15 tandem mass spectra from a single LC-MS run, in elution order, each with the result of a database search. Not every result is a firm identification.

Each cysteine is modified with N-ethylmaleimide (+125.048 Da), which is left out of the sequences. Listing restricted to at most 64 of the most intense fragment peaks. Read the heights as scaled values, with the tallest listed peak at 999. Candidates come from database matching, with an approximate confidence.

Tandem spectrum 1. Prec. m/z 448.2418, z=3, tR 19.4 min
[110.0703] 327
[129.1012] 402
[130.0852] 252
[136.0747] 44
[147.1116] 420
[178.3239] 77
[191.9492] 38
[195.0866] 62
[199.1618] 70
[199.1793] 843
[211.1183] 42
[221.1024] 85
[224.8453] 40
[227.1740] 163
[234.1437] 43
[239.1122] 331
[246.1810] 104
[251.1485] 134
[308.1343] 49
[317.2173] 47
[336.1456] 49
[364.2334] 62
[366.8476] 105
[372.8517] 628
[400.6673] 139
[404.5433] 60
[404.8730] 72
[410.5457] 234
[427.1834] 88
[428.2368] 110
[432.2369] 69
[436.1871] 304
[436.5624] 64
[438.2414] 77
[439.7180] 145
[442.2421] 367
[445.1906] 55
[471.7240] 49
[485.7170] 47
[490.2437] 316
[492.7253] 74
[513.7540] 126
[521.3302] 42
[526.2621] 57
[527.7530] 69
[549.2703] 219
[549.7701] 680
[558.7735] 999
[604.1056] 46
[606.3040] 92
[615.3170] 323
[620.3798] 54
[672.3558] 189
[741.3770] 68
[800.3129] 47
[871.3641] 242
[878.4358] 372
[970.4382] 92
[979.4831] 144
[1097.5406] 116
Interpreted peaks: 147.1116 -> y1+ +K, 246.1810 -> y2+ +V, 317.2173 -> y3+ +A, 672.3558 -> y6+ +PEE, 741.3770 -> y7+ +S[Dehydrated], 878.4358 -> y8+ +H, 439.7180 -> y8++, 979.4831 -> y9+ +T, 490.2437 -> y9++, 558.7735 -> y10++ +H, 372.8517 -> y10+++, 615.3170 -> y11++ +I, 410.5457 -> y11+++, 227.1740 -> b2+ +II, 364.2334 -> b3+ +H, 513.7540 -> b9++, 1097.5406 -> b10+ +A, 549.2703 -> b10++, 129.1012 -> y1-H2O+, 130.0852 -> y1-NH3+, 549.7701 -> y10-H2O++, 199.1793 -> a2+, 442.2421 -> precursor-H2O+++, 211.1183 -> internal-HT-CO, 221.1024 -> internal-HT-H2O, 239.1122 -> internal-HT, 251.1485 -> internal-IH, 308.1343 -> internal-THS[Dehydrated], 427.1834 -> internal-PEEA, 445.1906 -> internal-HTHS[Dehydrated], 110.0703 -> immonium H
Call: IIHTHS[Dehydrated]PEEAVK
Certainty: 0.85
Calculated mass: 1341.7041 Da
Precursor error: -0.4 ppm
Cleavages seen: 9 of 11
Measured neutral mass: 1341.704 Da
Residues the ladder does not order: P7-E9

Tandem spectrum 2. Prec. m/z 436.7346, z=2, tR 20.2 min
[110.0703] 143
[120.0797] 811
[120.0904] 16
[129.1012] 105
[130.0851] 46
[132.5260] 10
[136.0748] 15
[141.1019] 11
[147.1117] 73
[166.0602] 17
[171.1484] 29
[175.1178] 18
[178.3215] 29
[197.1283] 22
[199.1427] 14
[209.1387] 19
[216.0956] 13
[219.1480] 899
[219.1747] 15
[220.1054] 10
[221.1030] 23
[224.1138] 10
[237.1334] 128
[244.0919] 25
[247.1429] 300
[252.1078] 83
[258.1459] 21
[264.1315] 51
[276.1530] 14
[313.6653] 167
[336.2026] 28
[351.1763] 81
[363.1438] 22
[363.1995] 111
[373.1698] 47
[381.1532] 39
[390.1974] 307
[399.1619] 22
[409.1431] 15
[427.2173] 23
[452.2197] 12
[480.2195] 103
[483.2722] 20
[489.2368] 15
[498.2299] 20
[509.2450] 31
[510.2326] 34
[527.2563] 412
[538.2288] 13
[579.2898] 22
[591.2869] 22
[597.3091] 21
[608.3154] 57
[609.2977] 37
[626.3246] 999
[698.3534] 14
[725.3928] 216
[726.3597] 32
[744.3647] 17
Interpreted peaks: 147.1117 -> y1+ +K, 276.1530 -> y2+ +E, 390.1974 -> y3+ +N, 527.2563 -> y4+ +H, 264.1315 -> y4++, 626.3246 -> y5+ +V, 313.6653 -> y5++, 725.3928 -> y6+ +V, 363.1995 -> y6++, 247.1429 -> b2+ +FV, 483.2722 -> b4+ +VH, 597.3091 -> b5+ +N, 726.3597 -> b6+ +E, 129.1012 -> y1-H2O+, 130.0851 -> y1-NH3+, 258.1459 -> y2-H2O+, 373.1698 -> y3-NH3+, 509.2450 -> y4-H2O+, 510.2326 -> y4-NH3+, 608.3154 -> y5-H2O+, 609.2977 -> y5-NH3+, 219.1480 -> a2+, 171.1484 -> internal-VV-CO, 199.1427 -> internal-VV, 209.1387 -> internal-VH-CO, 216.0956 -> internal-NE-CO, 224.1138 -> internal-HN-CO, 237.1334 -> internal-VH, 244.0919 -> internal-NE, 252.1078 -> internal-HN, 336.2026 -> internal-VVH, 351.1763 -> internal-VHN, 381.1532 -> internal-HNE, 480.2195 -> internal-VHNE, 110.0703 -> immonium H, 120.0797 -> immonium F
Call: FVVHNEK
Certainty: 0.99
Calculated mass: 871.4552 Da
Precursor error: -0.6 ppm
Cleavages seen: 6 of 6
Measured neutral mass: 871.455 Da
Residues the ladder does not order: none

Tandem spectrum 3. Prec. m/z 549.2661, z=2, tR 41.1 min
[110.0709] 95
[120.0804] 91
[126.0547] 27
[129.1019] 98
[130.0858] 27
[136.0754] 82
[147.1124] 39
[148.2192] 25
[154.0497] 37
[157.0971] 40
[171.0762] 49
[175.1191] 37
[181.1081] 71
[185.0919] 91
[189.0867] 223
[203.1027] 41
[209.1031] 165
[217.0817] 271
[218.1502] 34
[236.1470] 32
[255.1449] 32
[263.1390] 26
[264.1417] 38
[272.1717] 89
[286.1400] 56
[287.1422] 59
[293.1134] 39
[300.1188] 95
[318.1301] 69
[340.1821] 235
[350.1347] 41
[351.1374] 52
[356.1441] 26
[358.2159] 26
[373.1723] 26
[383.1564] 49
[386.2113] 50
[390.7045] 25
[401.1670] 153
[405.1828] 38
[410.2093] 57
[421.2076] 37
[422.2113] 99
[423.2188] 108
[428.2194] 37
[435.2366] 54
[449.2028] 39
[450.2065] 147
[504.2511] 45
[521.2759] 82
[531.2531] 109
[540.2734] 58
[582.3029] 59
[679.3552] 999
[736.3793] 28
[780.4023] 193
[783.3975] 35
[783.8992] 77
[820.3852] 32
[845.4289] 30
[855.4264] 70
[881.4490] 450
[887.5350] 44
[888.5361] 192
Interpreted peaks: 175.1191 -> y1+ +R, 272.1717 -> y2+ +P, 435.2366 -> y3+ +Y, 582.3029 -> y4+ +F, 679.3552 -> y5+ +P, 340.1821 -> y5++, 780.4023 -> y6+ +T, 390.7045 -> y6++, 881.4490 -> y7+ +T, 217.0817 -> b2+ +SE, 318.1301 -> b3+ +T, 255.1449 -> y2-NH3+, 300.1188 -> b3-H2O+, 401.1670 -> b4-H2O+, 189.0867 -> a2+, 185.0919 -> internal-TT-H2O, 203.1027 -> internal-TT, 120.0804 -> immonium F, 136.0754 -> immonium Y
Call: SETTPFYPR
Certainty: 0.99
Calculated mass: 1096.5189 Da
Precursor error: -1.2 ppm
Cleavages seen: 7 of 8
Measured neutral mass: 1096.518 Da
Residues the ladder does not order: S1-E2

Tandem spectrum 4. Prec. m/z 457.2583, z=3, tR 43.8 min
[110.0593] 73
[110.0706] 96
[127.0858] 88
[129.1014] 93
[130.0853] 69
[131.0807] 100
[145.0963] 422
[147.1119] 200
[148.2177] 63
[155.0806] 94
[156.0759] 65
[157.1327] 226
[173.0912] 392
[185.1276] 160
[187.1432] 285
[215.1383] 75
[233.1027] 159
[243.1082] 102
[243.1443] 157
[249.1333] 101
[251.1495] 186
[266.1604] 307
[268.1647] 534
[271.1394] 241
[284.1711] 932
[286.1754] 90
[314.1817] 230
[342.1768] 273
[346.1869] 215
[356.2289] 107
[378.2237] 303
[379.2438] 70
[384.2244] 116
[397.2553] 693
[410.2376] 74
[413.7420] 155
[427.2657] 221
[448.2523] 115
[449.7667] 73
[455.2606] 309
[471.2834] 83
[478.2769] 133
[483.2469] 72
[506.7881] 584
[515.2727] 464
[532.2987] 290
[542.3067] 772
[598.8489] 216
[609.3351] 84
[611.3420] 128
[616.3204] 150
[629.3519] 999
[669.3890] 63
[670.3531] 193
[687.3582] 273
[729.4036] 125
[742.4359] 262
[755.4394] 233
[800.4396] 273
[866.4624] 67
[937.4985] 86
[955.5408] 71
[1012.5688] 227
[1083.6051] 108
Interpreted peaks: nothing assigned
Call: not identified
Measured neutral mass: 1368.753 Da

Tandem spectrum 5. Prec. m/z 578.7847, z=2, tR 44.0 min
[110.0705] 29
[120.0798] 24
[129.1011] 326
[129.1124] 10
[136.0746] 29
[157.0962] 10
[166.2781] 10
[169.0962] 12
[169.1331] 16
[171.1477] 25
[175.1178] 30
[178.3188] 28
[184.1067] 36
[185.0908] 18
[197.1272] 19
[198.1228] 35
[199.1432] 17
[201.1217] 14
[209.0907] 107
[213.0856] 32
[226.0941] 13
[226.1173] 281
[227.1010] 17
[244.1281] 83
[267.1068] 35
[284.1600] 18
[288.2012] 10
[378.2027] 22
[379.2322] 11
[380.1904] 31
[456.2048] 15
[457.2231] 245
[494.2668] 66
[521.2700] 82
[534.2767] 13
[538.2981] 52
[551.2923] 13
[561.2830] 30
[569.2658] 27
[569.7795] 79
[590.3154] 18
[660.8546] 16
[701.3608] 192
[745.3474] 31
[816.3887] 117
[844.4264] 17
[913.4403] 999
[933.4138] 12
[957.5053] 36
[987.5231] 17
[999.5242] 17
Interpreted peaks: 175.1178 -> y1+ +R, 288.2012 -> y2+ +L, 538.2981 -> y4+ +SY, 701.3608 -> y5+ +Y, 816.3887 -> y6+ +D, 913.4403 -> y7+ +P, 457.2231 -> y7++, 521.2700 -> y8++ +K, 244.1281 -> b2+ +DK, 456.2048 -> b4+ +PD, 226.1173 -> b2-H2O+, 227.1010 -> b2-NH3+, 569.7795 -> precursor-H2O++, 185.0908 -> internal-PD-CO, 213.0856 -> internal-PD, 129.1124 -> immonium R, 136.0746 -> immonium Y
Call: DKPDYSYLR
Certainty: 0.99
Calculated mass: 1155.5560 Da
Precursor error: -1.0 ppm
Cleavages seen: 7 of 8
Measured neutral mass: 1155.555 Da
Residues the ladder does not order: S6-Y7

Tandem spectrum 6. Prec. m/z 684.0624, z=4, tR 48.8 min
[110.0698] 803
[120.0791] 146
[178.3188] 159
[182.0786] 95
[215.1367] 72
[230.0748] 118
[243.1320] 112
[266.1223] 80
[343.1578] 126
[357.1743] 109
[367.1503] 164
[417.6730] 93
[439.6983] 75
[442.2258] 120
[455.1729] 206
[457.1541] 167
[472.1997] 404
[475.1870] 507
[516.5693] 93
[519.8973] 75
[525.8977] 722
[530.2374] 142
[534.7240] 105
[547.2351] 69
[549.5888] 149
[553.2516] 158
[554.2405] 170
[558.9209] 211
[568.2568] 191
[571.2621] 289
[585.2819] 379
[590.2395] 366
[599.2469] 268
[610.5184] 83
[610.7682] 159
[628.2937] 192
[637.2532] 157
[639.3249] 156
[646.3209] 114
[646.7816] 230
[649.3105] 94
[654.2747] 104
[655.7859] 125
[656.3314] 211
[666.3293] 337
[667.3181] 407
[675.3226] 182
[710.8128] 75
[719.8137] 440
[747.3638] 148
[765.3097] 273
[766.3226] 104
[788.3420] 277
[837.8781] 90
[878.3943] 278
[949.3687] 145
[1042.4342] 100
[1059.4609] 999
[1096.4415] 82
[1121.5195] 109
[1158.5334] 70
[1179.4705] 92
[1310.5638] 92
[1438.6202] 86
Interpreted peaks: 182.0786 -> y1+ +Y, 1059.4609 -> y9+, 530.2374 -> y9++, 1158.5334 -> y10+ +V, 547.2351 -> b5+, 367.1503 -> b7++ +AD, 417.6730 -> b8++ +T, 949.3687 -> b9+ +D, 475.1870 -> b9++, 1096.4415 -> b10+ +F, 599.2469 -> b11++ +T, 1310.5638 -> b12+ +I, 655.7859 -> b12++, 1438.6202 -> b13+ +Q, 719.8137 -> b13++, 788.3420 -> b14++ +H, 525.8977 -> b14+++, 837.8781 -> b15++ +V, 558.9209 -> b15+++, 1042.4342 -> y9-NH3+, 571.2621 -> y10-NH3++, 1179.4705 -> b11-H2O+, 590.2395 -> b11-H2O++, 646.7816 -> b12-H2O++, 710.8128 -> b13-H2O++, 215.1367 -> internal-TI, 266.1223 -> internal-QH, 637.2532 -> internal-PSADEH, 110.0698 -> immonium H, 120.0791 -> immonium F
Call: SGQHHADTDFTIQHVPSADEHQLY
Certainty: 0.90
Calculated mass: 2732.2215 Da
Precursor error: -0.4 ppm
Cleavages seen: 11 of 23
Measured neutral mass: 2732.220 Da
Residues the ladder does not order: S1-H5, A6-D7, P16-L23

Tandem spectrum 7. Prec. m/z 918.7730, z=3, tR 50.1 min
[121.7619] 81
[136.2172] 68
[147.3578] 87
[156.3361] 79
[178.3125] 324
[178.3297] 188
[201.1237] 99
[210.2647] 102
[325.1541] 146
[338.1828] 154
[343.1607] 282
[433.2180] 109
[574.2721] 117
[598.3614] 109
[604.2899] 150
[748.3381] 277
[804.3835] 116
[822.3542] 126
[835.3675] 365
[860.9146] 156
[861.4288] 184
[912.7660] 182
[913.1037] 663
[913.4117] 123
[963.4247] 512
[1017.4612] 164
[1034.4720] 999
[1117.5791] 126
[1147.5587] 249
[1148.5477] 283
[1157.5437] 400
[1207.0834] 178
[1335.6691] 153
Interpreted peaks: 338.1828 -> y2+ +YR, 604.2899 -> y4+ +HE, 748.3381 -> y6+ +GS, 835.3675 -> y7+ +S, 963.4247 -> y8+ +Q, 1034.4720 -> y9+ +A, 1147.5587 -> y10+ +I, 574.2721 -> y10++, 1157.5437 -> y21++, 1207.0834 -> y22++ +V, 1335.6691 -> b12+, 804.3835 -> b15++ +GSQ, 860.9146 -> b16++ +I, 1148.5477 -> y21-H2O++, 325.1541 -> b3-NH3+, 1117.5791 -> b10-H2O+, 912.7660 -> precursor-H2O+++, 913.1037 -> precursor-NH3+++
Call: QVNVDQ[Deamidated]HVLTAEGSQIAQSGSHEYR
Certainty: 0.35
Competing matches: QVN[Deamidated]VDQHVLTAEGSQIAQSGSHEYR [0.15]; QVNVDQHVLTAEGSQ[Deamidated]IAQSGSHEYR [0.15]; Q[Deamidated]VNVDQHVLTAEGSQIAQSGSHEYR [0.10]
The site of the modification is ambiguous.
Organism: Rhodotorula toruloides
Measured neutral mass: 2753.297 Da

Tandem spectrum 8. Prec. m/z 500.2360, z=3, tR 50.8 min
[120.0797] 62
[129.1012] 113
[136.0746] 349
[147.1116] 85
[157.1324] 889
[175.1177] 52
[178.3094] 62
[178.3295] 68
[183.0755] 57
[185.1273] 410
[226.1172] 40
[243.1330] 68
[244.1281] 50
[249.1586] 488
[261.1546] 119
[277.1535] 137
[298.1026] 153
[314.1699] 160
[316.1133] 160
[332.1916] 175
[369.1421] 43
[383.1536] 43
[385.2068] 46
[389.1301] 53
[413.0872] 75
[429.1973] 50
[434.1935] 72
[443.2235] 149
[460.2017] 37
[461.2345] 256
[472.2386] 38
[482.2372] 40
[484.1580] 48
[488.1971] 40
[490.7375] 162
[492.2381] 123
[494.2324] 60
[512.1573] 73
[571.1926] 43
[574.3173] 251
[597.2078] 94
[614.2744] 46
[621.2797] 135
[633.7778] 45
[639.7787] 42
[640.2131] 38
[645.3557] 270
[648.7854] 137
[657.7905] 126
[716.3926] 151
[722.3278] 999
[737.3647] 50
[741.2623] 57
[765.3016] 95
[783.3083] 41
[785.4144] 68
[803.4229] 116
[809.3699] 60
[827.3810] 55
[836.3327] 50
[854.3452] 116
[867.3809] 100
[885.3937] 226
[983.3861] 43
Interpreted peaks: 147.1116 -> y1+ +K, 261.1546 -> y2+ +N, 332.1916 -> y3+ +A, 461.2345 -> y4+ +E, 574.3173 -> y5+ +L, 645.3557 -> y6+ +A, 716.3926 -> y7+ +A, 803.4229 -> y8+ +S, 614.2744 -> y12++, 657.7905 -> y13++ +S, 185.1273 -> b2+ +AL, 597.2078 -> b6+, 783.3083 -> b8+ +VS, 854.3452 -> b9+ +A, 129.1012 -> y1-H2O+, 244.1281 -> y2-NH3+, 443.2235 -> y4-H2O+, 785.4144 -> y8-H2O+, 648.7854 -> y13-H2O++, 765.3016 -> b8-H2O+, 836.3327 -> b9-H2O+, 157.1324 -> a2+, 494.2324 -> precursor-H2O+++, 243.1330 -> internal-LE, 314.1699 -> internal-ALE, 385.2068 -> internal-AALE, 413.0872 -> internal-SGE[Cation:Al]D
Call: ALSGEDVSAALEANK plus an aluminium ion in place of three protons (+23.958 Da), site not determined
Certainty: 0.90
Measured neutral mass: 1497.686 Da

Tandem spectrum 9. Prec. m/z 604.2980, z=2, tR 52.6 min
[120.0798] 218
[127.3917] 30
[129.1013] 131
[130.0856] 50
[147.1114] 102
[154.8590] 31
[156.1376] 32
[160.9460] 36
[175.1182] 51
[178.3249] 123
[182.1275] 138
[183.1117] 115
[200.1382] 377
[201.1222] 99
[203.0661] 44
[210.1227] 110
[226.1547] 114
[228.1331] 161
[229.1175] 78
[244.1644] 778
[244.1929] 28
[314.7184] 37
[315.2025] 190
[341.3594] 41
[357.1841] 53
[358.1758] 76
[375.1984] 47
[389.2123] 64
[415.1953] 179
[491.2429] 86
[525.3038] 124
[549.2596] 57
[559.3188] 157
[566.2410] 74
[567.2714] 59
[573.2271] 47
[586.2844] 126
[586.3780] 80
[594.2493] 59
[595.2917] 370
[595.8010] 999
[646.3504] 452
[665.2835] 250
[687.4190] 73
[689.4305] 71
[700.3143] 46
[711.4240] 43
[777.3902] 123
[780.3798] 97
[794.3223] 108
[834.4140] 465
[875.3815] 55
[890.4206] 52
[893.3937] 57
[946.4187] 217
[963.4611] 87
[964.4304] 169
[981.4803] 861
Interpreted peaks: 147.1114 -> y1+ +K, 244.1644 -> y2+ +P, 315.2025 -> y3+ +A, 567.2714 -> y5+ +E[Cation:Al]V, 780.3798 -> y8+ +AAA, 229.1175 -> b2+ +DL, 794.3223 -> b8+, 893.3937 -> b9+ +V, 964.4304 -> b10+ +A, 129.1013 -> y1-H2O+, 130.0856 -> y1-NH3+, 226.1547 -> y2-H2O+, 549.2596 -> y5-H2O+, 890.4206 -> y9-H2O+, 875.3815 -> b9-H2O+, 946.4187 -> b10-H2O+, 201.1222 -> a2+, 595.2917 -> precursor-H2O++
Call: DLAQAAAEVAPK plus an aluminium ion in place of three protons (+23.958 Da), site not determined
Certainty: 0.90
Measured neutral mass: 1206.581 Da

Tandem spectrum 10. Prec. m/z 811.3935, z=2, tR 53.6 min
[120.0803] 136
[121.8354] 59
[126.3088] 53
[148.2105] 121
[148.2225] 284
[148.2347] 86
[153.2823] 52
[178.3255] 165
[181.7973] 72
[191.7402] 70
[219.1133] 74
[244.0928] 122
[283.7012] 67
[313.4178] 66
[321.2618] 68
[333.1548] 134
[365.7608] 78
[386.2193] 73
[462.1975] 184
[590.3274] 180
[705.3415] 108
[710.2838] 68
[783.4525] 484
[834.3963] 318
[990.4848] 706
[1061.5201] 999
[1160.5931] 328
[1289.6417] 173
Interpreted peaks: 590.3274 -> y6+, 705.3415 -> y7+ +D, 834.3963 -> y8+ +Q[Deamidated], 990.4848 -> y10+ +GV, 1061.5201 -> y11+ +A, 1160.5931 -> y12+ +V, 1289.6417 -> y13+ +E, 219.1133 -> b2+ +FA, 333.1548 -> b3+ +N, 462.1975 -> b4+ +E, 244.0928 -> internal-NE, 120.0803 -> immonium F
Call: FANEVAGVQ[Deamidated]DLGTSGR
Certainty: 0.98
Calculated mass: 1620.7744 Da
Precursor error: -1.2 ppm
Cleavages seen: 8 of 15
Measured neutral mass: 1620.772 Da
Residues the ladder does not order: F1-A2, G7-V8, L11-R16

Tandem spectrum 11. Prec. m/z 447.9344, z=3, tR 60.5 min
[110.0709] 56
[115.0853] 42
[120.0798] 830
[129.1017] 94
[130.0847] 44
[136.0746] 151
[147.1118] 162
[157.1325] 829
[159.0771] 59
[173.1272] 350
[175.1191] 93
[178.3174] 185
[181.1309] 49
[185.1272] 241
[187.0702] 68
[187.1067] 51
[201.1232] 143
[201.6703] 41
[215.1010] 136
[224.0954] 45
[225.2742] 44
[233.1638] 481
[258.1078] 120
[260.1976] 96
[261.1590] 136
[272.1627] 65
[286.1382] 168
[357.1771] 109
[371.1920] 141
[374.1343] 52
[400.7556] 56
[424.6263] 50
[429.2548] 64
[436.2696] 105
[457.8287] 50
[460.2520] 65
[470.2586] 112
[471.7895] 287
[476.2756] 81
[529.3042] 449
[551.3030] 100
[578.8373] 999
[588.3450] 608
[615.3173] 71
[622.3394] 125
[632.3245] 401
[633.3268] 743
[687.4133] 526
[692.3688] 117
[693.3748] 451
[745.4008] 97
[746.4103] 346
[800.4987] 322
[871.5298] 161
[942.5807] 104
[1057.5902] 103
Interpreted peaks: 147.1118 -> y1+ +K, 588.3450 -> y5+, 687.4133 -> y6+ +V, 800.4987 -> y7+ +L, 400.7556 -> y7++, 871.5298 -> y8+ +A, 436.2696 -> y8++, 942.5807 -> y9+ +A, 471.7895 -> y9++, 1057.5902 -> y10+ +D, 529.3042 -> y10++, 578.8373 -> y11++ +V, 185.1272 -> b2+ +AI, 470.2586 -> b5+ +VDA, 129.1017 -> y1-H2O+, 130.0847 -> y1-NH3+, 157.1325 -> a2+, 159.0771 -> internal-DA-CO, 187.0702 -> internal-DA, 187.1067 -> internal-VD-CO, 215.1010 -> internal-VD, 258.1078 -> internal-DAA, 286.1382 -> internal-VDA, 357.1771 -> internal-VDAA, 371.1920 -> internal-DAAL
Call: AIVDAALVGLRDK at M+1
Certainty: 0.99
Calculated mass: 1339.7823 Da
Cleavages seen: 8 of 12
Measured neutral mass: 1340.781 Da (M+1 peak)
Residues the ladder does not order: A1-I2, G9-D12

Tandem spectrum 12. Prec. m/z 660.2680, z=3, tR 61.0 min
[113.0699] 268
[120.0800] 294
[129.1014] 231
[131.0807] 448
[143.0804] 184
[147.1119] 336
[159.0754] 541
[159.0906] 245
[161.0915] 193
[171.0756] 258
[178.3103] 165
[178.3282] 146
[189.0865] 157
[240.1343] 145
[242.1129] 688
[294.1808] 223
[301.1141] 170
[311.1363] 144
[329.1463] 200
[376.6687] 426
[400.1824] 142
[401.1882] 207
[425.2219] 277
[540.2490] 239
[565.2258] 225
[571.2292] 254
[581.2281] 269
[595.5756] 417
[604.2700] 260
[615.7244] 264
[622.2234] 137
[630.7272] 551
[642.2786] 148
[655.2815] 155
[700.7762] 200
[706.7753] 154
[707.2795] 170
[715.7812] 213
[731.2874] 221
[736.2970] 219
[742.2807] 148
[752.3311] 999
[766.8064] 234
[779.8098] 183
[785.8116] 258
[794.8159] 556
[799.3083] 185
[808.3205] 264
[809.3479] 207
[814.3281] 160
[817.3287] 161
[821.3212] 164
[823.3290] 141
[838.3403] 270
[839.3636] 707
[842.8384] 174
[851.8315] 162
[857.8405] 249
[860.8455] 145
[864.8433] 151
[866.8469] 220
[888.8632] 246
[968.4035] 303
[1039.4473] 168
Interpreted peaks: nothing assigned
Call: no confident match
Measured neutral mass: 1977.782 Da

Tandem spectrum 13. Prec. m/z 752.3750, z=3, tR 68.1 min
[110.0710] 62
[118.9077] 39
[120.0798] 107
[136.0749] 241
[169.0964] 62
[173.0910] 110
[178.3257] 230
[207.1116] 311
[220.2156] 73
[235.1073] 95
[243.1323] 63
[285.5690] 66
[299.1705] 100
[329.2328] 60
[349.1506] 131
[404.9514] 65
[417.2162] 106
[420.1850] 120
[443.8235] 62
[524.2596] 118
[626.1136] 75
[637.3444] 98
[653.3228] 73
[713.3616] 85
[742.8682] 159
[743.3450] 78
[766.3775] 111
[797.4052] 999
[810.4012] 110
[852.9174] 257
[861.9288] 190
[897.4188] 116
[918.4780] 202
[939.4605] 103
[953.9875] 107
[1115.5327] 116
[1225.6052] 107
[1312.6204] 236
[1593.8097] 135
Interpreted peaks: 524.2596 -> y4+, 637.3444 -> y5+ +L, 766.3775 -> y6+ +E, 897.4188 -> y7+ +M, 1225.6052 -> y10+ +SQI, 1312.6204 -> y11+ +S, 713.3616 -> y12++ +I, 1593.8097 -> y14+ +PA, 797.4052 -> y14++, 861.9288 -> y15++ +E, 918.4780 -> y16++ +L, 953.9875 -> y17++ +A, 235.1073 -> b2+ +AY, 349.1506 -> b3+ +N, 420.1850 -> b4+ +A, 852.9174 -> y15-H2O++, 207.1116 -> a2+, 169.0964 -> internal-PA, 243.1323 -> internal-LE, 299.1705 -> internal-NAL, 110.0710 -> immonium H, 136.0749 -> immonium Y
Call: AYNALEPAISSQIMELH[Oxidation]HSK
Certainty: 0.50
Competing matches: AYNALEPAISSQIMELHH[Oxidation]SK [0.50]
The site of the modification is ambiguous.
Organism: Rhodotorula toruloides
Measured neutral mass: 2254.103 Da

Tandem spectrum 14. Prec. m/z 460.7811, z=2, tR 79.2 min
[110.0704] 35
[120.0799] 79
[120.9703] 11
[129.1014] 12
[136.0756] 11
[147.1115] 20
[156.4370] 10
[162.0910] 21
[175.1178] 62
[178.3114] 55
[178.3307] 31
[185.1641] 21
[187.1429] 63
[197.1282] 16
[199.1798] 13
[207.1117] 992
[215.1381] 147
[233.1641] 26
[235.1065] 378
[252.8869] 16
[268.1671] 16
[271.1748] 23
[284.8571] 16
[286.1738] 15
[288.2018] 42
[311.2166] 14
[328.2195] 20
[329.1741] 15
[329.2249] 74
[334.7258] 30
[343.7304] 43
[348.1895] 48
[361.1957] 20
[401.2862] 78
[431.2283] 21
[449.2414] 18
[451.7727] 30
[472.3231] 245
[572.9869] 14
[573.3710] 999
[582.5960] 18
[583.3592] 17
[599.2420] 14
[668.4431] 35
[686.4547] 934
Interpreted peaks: 175.1178 -> y1+ +R, 288.2018 -> y2+ +L, 401.2862 -> y3+ +L, 472.3231 -> y4+ +A, 573.3710 -> y5+ +T, 686.4547 -> y6+ +I, 343.7304 -> y6++, 235.1065 -> b2+ +SF, 348.1895 -> b3+ +I, 449.2414 -> b4+ +T, 271.1748 -> y2-NH3+, 668.4431 -> y6-H2O+, 334.7258 -> y6-H2O++, 431.2283 -> b4-H2O+, 207.1117 -> a2+, 451.7727 -> precursor-H2O++, 187.1429 -> internal-IT-CO, 197.1282 -> internal-IT-H2O, 215.1381 -> internal-IT, 268.1671 -> internal-ITA-H2O, 286.1738 -> internal-ITA, 120.0799 -> immonium F
Call: SFITALLR
Certainty: 0.99
Calculated mass: 919.5491 Da
Precursor error: -1.6 ppm
Cleavages seen: 6 of 7
Measured neutral mass: 919.548 Da
Residues the ladder does not order: S1-F2

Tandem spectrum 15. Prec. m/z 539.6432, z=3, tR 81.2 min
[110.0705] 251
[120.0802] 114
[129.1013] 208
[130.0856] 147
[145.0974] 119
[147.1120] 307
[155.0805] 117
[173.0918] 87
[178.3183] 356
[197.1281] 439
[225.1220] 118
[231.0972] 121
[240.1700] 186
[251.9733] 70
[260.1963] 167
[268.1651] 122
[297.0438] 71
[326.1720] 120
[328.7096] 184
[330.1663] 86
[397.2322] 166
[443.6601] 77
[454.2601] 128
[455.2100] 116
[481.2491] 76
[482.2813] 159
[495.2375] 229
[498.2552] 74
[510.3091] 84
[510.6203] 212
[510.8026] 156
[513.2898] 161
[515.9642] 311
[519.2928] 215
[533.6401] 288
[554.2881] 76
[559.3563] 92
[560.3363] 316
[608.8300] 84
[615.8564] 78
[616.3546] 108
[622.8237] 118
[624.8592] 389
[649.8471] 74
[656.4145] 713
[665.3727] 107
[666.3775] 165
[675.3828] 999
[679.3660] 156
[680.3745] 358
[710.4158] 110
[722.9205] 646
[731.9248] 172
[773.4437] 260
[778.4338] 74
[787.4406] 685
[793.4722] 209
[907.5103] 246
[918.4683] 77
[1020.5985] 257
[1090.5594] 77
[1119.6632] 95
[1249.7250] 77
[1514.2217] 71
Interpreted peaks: 147.1120 -> y1+ +K, 260.1963 -> y2+ +L, 559.3563 -> y4+ +WI, 656.4145 -> y5+ +P, 328.7096 -> y5++, 793.4722 -> y6+ +H, 907.5103 -> y7+ +N, 454.2601 -> y7++, 1020.5985 -> y8+ +L, 510.8026 -> y8++, 1119.6632 -> y9+ +V, 560.3363 -> y9++, 624.8592 -> y10++ +E, 666.3775 -> y11++ +T[Dehydrated], 722.9205 -> y12++ +L, 482.2813 -> y12+++, 773.4437 -> y13++ +T, 515.9642 -> y13+++, 173.0918 -> b2+ +AT, 498.2552 -> b5+ +LT[Dehydrated]E, 710.4158 -> b7+ +VL, 622.8237 -> b11++, 679.3660 -> b12++ +I, 129.1013 -> y1-H2O+, 130.0856 -> y1-NH3+, 615.8564 -> y10-H2O++, 155.0805 -> b2-H2O+, 268.1651 -> b3-H2O+, 145.0974 -> a2+, 533.6401 -> precursor-H2O+++, 197.1281 -> internal-LT[Dehydrated], 326.1720 -> internal-LT[Dehydrated]E, 510.3091 -> internal-PWIL, 110.0705 -> immonium H, 616.3546 -> y10-H2O++ 13C
Call: ATLT[Dehydrated]EVLNHPWILK
Certainty: 0.65
Competing matches: ATLTE[Dehydrated]VLNHPWILK [0.15]
The site of the modification is ambiguous.
Measured neutral mass: 1615.908 Da

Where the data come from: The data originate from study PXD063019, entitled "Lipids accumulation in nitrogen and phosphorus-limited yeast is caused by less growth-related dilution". The study covers Yarrowia lipolytica and Rhodotorula toruloides. Conditions of this sample: strain: IFO0880; material: cells; method: label-free data-dependent acquisition, Orbitrap Fusion Lumos. The proteins underwent trypsin digestion. Fragmentation used: HCD.